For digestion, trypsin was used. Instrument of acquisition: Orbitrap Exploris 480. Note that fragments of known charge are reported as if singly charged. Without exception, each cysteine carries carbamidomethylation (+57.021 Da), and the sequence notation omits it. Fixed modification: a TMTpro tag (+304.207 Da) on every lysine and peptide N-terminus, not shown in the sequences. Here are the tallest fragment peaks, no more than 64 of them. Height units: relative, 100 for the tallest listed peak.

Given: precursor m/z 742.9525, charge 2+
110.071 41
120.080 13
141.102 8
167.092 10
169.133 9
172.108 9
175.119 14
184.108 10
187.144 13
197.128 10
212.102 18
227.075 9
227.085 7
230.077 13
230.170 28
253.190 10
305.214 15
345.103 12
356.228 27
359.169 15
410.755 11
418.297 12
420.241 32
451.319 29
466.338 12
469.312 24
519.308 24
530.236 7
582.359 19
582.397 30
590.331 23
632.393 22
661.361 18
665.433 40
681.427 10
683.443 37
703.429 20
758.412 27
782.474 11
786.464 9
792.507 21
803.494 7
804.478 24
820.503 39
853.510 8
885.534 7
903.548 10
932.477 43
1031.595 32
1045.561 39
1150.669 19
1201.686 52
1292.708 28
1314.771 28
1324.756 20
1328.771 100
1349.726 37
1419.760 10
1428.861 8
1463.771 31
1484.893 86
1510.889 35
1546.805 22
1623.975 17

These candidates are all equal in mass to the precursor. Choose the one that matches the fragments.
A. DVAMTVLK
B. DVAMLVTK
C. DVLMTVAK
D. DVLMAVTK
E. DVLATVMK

DVLATVMK, labeled E. Looking at matched b and y ions, we get 3 for A, 3 for B, 5 for C, 5 for D and 11 for E.

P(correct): 0.99
Explained peaks: whole tag 305.214; b1 420.241; y1 451.319; b2 519.308; y2 582.359; b3 632.393; y3 681.427; b4 703.429; y4 782.474; b5-H2O 786.464; b5 804.478; y5 853.510; b6-H2O 885.534; b6 903.548; parent 1484.893